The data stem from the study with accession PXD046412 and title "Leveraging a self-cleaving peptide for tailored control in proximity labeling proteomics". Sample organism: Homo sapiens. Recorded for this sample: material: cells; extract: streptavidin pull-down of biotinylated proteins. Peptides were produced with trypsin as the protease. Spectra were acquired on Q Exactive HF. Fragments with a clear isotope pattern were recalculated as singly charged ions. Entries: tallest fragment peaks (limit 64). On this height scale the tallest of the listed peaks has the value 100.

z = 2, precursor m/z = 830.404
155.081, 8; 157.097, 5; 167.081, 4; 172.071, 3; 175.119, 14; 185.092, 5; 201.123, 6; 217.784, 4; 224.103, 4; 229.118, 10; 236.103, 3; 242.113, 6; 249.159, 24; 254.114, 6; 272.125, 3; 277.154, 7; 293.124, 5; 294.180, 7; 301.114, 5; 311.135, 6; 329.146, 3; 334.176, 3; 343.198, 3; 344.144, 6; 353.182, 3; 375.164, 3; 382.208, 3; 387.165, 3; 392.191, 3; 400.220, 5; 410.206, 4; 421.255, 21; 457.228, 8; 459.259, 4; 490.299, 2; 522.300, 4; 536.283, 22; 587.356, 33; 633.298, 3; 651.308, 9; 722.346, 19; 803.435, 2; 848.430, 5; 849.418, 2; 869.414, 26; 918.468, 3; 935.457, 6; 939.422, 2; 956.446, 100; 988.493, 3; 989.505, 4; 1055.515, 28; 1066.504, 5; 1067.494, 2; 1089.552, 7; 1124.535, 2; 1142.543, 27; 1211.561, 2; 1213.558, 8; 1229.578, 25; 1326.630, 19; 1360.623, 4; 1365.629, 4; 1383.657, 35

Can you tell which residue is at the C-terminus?
It is arginine (R).

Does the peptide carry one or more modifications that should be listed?
No modifications to list.

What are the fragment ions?
175.119 y1; 421.255 y3; 536.283 y4; 651.308 y5; 722.346 y6; 869.414 y7; 956.446 y8; 1055.515 y9; 1142.543 y10; 1229.578 y11; 1326.630 y12; 1383.657 y13; 277.154 b2; 334.176 b3; 633.298 y5-H2O; 939.422 y8-NH3; 1211.561 y11-H2O; 249.159 a2; 155.081 internal GP; 157.097 internal PS-CO; 167.081 internal PS-H2O; 185.092 internal PS; 224.103 internal GPS-H2O; 242.113 internal GPS; 254.114 internal PSS-H2O; 272.125 internal PSS; 329.146 internal GPSS

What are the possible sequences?
LYGPSSVSFADDFVR - near certain, 99%